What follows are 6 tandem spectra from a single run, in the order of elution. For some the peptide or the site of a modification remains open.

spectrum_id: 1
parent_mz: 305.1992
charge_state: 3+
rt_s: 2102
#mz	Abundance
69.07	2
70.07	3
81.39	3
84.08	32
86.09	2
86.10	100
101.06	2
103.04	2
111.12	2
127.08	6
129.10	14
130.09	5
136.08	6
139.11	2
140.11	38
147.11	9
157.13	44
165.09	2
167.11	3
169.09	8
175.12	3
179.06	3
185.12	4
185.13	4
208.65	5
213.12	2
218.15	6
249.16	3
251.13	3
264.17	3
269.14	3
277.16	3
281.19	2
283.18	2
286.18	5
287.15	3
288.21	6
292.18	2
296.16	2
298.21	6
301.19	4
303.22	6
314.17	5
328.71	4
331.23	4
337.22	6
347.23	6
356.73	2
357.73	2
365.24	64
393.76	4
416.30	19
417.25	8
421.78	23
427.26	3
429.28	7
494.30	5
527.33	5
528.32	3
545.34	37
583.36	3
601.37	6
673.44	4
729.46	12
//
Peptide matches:
1. AIELRLAK	95%
Fragment matches:
y1	147.11
y2	218.15
y3	331.23
y6	729.46
y6++	365.24
y7++	421.78
b2	185.13
b3	314.17
b4	427.26
b5	583.36
b5++	292.18
y1-H2O	129.10
y1-NH3	130.09
y6-NH3++	356.73
b3-H2O	296.16
b5-H2O++	283.18
a2	157.13
a3	286.18
imm(K-NH3)	84.08
imm(L/I)	86.10

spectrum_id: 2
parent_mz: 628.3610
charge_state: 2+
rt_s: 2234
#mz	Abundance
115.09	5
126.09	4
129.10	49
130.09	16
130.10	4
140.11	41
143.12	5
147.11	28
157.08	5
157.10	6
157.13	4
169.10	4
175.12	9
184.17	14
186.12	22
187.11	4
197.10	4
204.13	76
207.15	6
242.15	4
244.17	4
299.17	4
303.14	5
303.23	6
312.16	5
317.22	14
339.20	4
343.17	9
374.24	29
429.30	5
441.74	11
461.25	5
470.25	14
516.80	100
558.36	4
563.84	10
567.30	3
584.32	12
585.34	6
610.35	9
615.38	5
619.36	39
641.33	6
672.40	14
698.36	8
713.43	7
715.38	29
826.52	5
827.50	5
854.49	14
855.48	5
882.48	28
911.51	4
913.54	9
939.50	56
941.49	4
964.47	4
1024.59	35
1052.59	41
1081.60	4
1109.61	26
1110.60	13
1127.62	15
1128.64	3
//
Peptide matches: unknown

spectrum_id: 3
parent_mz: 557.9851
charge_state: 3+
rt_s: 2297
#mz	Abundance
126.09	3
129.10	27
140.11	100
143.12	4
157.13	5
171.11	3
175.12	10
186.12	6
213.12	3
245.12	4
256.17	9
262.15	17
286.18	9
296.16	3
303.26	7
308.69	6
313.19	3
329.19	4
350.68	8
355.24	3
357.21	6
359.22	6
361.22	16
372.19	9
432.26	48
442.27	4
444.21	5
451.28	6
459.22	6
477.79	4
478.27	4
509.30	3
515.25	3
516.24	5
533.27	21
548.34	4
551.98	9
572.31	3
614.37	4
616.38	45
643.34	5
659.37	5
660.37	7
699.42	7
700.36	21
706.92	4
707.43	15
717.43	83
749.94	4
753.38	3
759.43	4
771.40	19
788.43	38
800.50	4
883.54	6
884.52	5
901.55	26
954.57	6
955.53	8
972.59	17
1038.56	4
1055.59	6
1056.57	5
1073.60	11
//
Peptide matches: no confident match

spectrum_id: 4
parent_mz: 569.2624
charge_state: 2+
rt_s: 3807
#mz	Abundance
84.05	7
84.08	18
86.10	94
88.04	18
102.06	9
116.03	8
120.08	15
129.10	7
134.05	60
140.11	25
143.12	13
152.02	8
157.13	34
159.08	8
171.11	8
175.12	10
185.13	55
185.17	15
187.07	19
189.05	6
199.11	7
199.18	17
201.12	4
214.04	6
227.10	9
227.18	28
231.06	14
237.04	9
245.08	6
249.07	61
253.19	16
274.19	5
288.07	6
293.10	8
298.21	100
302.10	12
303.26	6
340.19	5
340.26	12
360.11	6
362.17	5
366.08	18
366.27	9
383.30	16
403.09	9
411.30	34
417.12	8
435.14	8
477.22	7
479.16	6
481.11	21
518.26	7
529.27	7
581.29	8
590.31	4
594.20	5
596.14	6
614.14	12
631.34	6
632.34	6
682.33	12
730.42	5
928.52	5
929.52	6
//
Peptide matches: no peptide assigned

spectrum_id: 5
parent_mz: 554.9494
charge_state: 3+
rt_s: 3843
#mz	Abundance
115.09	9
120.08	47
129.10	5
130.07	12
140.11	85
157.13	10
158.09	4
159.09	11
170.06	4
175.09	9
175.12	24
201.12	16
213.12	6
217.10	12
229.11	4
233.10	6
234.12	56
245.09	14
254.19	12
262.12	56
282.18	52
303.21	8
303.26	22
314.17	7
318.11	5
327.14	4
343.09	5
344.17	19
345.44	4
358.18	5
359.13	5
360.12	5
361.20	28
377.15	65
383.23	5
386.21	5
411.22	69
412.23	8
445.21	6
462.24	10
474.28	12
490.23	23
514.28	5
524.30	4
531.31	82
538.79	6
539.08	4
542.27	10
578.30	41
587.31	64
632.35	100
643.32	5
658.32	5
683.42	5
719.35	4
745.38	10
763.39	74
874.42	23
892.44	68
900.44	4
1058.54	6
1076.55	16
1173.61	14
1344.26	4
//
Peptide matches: unknown

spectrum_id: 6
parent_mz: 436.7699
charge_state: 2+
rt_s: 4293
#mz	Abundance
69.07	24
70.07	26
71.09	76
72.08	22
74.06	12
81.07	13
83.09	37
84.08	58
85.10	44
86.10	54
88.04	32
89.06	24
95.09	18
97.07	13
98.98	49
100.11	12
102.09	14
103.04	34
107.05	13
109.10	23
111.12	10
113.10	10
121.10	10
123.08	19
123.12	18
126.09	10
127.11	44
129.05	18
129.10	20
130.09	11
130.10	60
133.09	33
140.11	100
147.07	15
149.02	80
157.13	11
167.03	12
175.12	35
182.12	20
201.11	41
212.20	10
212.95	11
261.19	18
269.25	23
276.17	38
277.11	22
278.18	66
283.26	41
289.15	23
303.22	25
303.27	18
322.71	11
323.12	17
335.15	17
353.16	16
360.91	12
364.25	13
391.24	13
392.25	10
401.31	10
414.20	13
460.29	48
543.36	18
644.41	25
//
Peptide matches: none found

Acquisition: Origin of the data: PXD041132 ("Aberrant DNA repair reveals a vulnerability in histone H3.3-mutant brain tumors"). The sample analysed here came from Homo sapiens. Conditions of this sample: strain: U2OS; material: cells (histone gel bands from total extract). The protein sample was treated with trypsin for digestion. The measurements used Q Exactive HF as the mass spectrometer and HCD for fragmentation.